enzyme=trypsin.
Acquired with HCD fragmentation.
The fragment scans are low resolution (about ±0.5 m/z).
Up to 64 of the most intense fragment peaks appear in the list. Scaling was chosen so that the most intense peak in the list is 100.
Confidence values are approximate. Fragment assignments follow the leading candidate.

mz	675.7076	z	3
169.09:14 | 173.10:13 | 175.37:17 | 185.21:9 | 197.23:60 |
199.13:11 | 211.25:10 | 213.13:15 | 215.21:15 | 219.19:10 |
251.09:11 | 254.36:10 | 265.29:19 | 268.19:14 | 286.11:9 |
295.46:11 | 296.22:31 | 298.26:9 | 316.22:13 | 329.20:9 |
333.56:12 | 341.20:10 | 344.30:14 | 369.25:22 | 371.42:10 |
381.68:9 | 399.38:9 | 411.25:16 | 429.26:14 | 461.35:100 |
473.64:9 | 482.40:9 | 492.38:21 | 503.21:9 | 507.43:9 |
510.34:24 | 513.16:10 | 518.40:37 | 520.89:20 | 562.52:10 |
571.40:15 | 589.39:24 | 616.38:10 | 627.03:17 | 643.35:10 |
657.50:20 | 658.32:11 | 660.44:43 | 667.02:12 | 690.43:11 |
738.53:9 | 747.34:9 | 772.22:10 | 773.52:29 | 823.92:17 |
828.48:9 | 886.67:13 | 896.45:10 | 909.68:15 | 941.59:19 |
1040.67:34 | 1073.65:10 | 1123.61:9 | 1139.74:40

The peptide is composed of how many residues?
It contains 19 residues.

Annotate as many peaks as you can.
y1 at 175.37, y4 at 461.35, y5 at 518.40, y6 at 589.39, y6^2 at 295.46, y7 at 660.44, y8 at 773.52, y9 at 886.67, b5 at 616.38, b8 at 941.59, b9 at 1040.67, b9^2 at 520.89, b10 at 1139.74, b11^2 at 627.03, y6-H2O at 571.40

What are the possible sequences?
TEQTRPLDVVILAAGQGTR (99%)

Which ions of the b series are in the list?
b5, b8, b9, b10 and b11.

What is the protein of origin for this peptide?
Bifunctional protein GlmU (glmU, Q9RW61), residues 2 to 20.